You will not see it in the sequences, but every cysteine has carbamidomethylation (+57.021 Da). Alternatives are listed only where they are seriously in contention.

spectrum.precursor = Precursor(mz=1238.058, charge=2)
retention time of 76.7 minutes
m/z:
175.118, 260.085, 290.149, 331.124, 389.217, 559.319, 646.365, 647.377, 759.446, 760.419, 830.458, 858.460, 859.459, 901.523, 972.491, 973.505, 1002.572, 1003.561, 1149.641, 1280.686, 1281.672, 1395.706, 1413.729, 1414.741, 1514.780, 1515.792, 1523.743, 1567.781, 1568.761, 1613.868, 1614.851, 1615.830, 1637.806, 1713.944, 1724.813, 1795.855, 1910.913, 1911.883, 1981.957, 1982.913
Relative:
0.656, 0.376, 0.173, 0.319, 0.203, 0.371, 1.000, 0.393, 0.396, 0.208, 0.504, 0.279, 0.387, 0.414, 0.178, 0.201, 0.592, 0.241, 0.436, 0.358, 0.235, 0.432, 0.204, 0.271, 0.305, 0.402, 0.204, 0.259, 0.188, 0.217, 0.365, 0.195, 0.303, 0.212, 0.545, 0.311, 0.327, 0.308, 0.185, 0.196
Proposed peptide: SDGAYADASNQDMFTAALSGLVDR, 0.99
Theoretical neutral mass: 2474.1020 Da
Matched intensity: 61%
Measured neutral mass: 2474.101 Da
Order not shown by the fragments: S1-G3, G20-L21
Fragment assignments:
* 175.118 = y1
* 260.085 = b3
* 290.149 = y2
* 331.124 = b4
* 389.217 = y3
* 559.319 = y5
* 646.365 = y6
* 759.446 = y7
* 830.458 = y8
* 901.523 = y9
* 1002.572 = y10
* 1149.641 = y11
* 1280.686 = y12
* 1395.706 = y13
* 1523.743 = y14
* 1637.806 = y15
* 1724.813 = y16
* 1795.855 = y17
* 1910.913 = y18
* 1981.957 = y19

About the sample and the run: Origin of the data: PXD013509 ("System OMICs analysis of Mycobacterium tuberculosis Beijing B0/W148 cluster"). Sampled organism(s): Mycobacterium tuberculosis. Conditions of this sample: material: cells; medium: Middlebrook 7H9 with OADC; extract: whole-cell lysate, in-gel trypsin digest. The protease used was trypsin. The instrument in this experiment was Q Exactive.